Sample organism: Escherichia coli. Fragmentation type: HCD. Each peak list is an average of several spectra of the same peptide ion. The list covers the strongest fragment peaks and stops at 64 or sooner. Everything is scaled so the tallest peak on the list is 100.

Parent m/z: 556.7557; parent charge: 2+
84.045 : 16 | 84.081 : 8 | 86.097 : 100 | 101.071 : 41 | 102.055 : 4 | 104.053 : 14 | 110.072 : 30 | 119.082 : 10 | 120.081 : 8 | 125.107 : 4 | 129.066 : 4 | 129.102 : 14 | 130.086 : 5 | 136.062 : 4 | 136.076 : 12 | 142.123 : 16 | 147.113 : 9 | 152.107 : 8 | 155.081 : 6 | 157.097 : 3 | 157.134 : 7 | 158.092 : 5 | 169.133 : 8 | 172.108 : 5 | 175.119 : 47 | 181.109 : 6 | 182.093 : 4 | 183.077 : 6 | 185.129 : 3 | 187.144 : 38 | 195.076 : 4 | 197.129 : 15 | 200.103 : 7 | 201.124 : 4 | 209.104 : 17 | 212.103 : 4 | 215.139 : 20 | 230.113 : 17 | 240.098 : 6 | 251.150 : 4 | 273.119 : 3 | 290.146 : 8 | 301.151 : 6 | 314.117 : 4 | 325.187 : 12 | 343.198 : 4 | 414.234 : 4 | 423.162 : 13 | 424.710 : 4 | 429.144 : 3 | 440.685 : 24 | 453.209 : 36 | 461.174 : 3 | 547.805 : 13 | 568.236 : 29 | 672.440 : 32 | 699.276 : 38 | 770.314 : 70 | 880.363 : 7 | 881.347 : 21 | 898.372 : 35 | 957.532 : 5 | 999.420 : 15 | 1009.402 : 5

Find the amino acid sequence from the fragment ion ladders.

The 2+ precursor ion, m/z 556.7557, has neutral mass 1111.497 Da.

y-ion ladder, read starting at the C-terminus, from H2O plus a proton (19.018):
y1 175.119: +156.101 = R
y2 290.146: +115.027 = D
y3 453.209: +163.063 = Y
y4 568.236: +115.027 = D
y5 699.276: +131.040 = M
y6 770.314: +71.038 = A
y7 898.372: +128.058 = Q
y8 999.420: +101.048 = T
Beyond the last y ion, up to the whole peptide (MH+): 113.08 = L/I

The b ladder begins at 1.007 (a proton) and is read from the N-terminus:
b2 215.139: +214.132 = possibly L/I + T (order not shown)
b3 343.198: +128.059 = Q
b4 414.234: +71.036 = A

The matching peptide is LTQAMDYDR; 1111.497 Da is its calculated mass. Caveat: nothing in these steps tells L from I.

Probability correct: 0.99
Peak labels:
y1+: 175.119
y2+: 290.146
y3+: 453.209
y4+: 568.236
y5+: 699.276
y6+: 770.314
y7+: 898.372
y8+: 999.420
b2+: 215.139
b3+: 343.198
b4+: 414.234
y1-NH3+: 158.092
y2-NH3+: 273.119
y7-H2O+: 880.363
y7-NH3+: 881.347
y7-H2O++: 440.685
b2-H2O+: 197.129
b3-H2O+: 325.187
a2+: 187.144
int. QA-CO: 172.108
int. QA: 200.103
int. TQ-H2O: 212.103
int. TQ: 230.113
int. TQA: 301.151
imm(Q-NH3): 84.045
imm(L/I): 86.097
imm(Q): 101.071
imm(M): 104.053
imm(Y): 136.076